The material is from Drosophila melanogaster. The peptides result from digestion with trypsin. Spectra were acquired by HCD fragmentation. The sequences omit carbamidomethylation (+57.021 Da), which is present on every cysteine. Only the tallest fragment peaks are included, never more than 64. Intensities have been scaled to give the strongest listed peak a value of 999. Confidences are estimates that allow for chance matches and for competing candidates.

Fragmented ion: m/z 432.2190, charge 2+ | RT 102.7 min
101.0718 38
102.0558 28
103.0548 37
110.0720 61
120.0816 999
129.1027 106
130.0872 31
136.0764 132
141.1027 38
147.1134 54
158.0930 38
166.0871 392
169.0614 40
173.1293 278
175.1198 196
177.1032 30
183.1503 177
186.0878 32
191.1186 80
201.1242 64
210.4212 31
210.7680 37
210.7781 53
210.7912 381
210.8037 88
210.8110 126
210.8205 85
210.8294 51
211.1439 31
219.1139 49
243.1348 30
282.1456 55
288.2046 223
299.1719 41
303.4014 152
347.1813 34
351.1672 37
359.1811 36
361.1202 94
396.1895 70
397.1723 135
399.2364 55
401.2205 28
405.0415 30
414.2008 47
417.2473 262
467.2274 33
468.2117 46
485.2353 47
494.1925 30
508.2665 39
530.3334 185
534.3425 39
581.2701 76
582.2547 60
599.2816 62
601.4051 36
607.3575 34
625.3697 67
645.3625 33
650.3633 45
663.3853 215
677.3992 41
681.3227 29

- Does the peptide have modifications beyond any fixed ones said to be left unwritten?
  Modifications to report: none.

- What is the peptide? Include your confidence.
    QGLDANVF - 99%

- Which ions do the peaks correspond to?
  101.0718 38 a1
102.0558 28 unknown
103.0548 37 unknown
110.0720 61 unknown
120.0816 999 immonium F
129.1027 106 unknown
130.0872 31 unknown
136.0764 132 unknown
141.1027 38 unknown
147.1134 54 unknown
158.0930 38 a2
166.0871 392 y1
169.0614 40 b2-NH3
173.1293 278 unknown
175.1198 196 unknown
177.1032 30 unknown
183.1503 177 unknown
186.0878 32 b2
191.1186 80 unknown
201.1242 64 unknown
210.4212 31 unknown
210.7680 37 unknown
210.7781 53 unknown
210.7912 381 unknown
210.8037 88 unknown
210.8110 126 unknown
210.8205 85 unknown
210.8294 51 unknown
211.1439 31 unknown
219.1139 49 unknown
243.1348 30 unknown
282.1456 55 b3-NH3
288.2046 223 unknown
299.1719 41 b3
303.4014 152 unknown
347.1813 34 unknown
351.1672 37 unknown
359.1811 36 unknown
361.1202 94 unknown
396.1895 70 b4-H2O
397.1723 135 b4-NH3
399.2364 55 unknown
401.2205 28 unknown
405.0415 30 unknown
414.2008 47 b4
417.2473 262 unknown
467.2274 33 b5-H2O
468.2117 46 b5-NH3
485.2353 47 b5
494.1925 30 unknown
508.2665 39 unknown
530.3334 185 unknown
534.3425 39 unknown
581.2701 76 b6-H2O
582.2547 60 b6-NH3
599.2816 62 b6
601.4051 36 unknown
607.3575 34 unknown
625.3697 67 unknown
645.3625 33 unknown
650.3633 45 unknown
663.3853 215 unknown
677.3992 41 unknown
681.3227 29 b7-NH3

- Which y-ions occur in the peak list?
  y1.

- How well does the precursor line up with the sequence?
  Compared with the calculated m/z (432.2165), the error amounts to +5.7 ppm.